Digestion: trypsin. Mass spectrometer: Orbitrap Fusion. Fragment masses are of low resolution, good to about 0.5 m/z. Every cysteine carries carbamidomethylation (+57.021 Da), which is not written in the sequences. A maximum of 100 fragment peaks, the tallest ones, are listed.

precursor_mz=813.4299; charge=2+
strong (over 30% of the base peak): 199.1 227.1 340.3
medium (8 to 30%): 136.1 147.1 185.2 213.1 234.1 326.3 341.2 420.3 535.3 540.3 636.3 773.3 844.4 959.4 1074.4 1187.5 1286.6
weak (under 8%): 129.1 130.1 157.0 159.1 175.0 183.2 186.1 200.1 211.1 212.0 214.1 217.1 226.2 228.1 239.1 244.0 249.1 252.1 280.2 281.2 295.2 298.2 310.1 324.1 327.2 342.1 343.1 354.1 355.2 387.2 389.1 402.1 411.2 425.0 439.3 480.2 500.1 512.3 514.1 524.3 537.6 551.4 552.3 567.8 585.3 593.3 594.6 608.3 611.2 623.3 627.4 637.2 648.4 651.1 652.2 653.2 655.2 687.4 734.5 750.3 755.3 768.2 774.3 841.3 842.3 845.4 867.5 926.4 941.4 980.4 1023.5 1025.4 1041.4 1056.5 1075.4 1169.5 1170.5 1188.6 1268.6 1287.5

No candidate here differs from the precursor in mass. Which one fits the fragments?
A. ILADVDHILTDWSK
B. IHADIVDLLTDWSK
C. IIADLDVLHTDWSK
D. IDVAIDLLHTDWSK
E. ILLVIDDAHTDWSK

Selected: E, ILLVIDDAHTDWSK. Count of matched b and y ions: 11 for A, 7 for B, 8 for C, 9 for D and 18 for E.

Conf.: very strong
Peak labels: {"y1+": 147.1, "y2+": 234.1, "y3+": 420.3, "y4+": 535.3, "y5+": 636.3, "y6+": 773.3, "y7+": 844.4, "y8+": 959.4, "y9+": 1074.4, "y10+": 1187.5, "y11+": 1286.6, "b2+": 227.1, "b3+": 340.3, "b4+": 439.3, "y1-H2O+": 129.1, "y2-NH3+": 217.1, "y6-H2O+": 755.3, "y8-H2O+": 941.4, "y9-H2O+": 1056.5, "y10-H2O+": 1169.5, "y11-H2O+": 1268.6, "a2+": 199.1, "a4+": 411.2, "a5+": 524.3, "imm. W": 159.1, "y5+ iso1": 637.2, "y6+ iso1": 774.3, "y7+ iso1": 845.4, "y9+ iso1": 1075.4, "y11+ iso1": 1287.5}